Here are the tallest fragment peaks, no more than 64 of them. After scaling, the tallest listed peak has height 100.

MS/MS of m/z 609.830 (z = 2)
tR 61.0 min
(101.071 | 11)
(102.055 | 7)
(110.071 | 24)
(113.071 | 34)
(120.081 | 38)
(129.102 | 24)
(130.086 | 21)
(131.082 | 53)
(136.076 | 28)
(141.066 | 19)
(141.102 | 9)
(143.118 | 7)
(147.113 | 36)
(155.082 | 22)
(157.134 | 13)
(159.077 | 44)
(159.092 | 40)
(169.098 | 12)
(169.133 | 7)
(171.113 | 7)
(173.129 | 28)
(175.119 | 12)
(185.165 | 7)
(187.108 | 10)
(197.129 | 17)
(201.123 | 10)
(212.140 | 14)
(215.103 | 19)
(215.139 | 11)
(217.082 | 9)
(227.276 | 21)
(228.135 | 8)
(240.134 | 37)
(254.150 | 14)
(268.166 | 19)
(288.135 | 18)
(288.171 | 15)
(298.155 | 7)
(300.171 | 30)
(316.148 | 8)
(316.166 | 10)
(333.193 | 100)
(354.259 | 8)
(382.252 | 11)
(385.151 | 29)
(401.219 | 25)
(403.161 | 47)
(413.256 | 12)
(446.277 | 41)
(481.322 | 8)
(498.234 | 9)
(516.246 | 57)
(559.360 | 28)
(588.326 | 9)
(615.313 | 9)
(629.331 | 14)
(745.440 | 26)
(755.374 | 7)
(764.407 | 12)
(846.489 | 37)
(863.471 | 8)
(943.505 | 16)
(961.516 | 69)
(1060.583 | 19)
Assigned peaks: 147.113 = y1; 333.193 = y2; 446.277 = y3; 559.360 = y4; 745.440 = y5; 846.489 = y6; 961.516 = y7; 1060.583 = y8; 159.077 = b2; 129.102 = y1-H2O; 130.086 = y1-NH3; 316.166 = y2-NH3; 943.505 = y7-H2O; 141.066 = b2-H2O; 240.134 = b3-H2O; 755.374 = b7-H2O; 131.082 = a2; 173.129 = int(TV-CO); 187.108 = int(VD-CO); 201.123 = int(TV); 215.103 = int(VD); 217.082 = int(DT); 288.135 = int(TW); 300.171 = int(WL); 316.148 = int(TVD); 385.151 = int(DTW-H2O); 401.219 = int(TWL); 403.161 = int(DTW); 413.256 = int(WLI); 516.246 = int(DTWL); 159.092 = imm W
Putative peptide: GTVDTWLIWK [99%]
Theoretical neutral mass: 1217.6445 Da
Bond coverage: 8 of 9
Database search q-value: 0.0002
Precursor neutral mass: 1217.645 Da
Stretches of unproven order: G1-T2

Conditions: Enzyme: trypsin. Peptide fragmentation: HCD.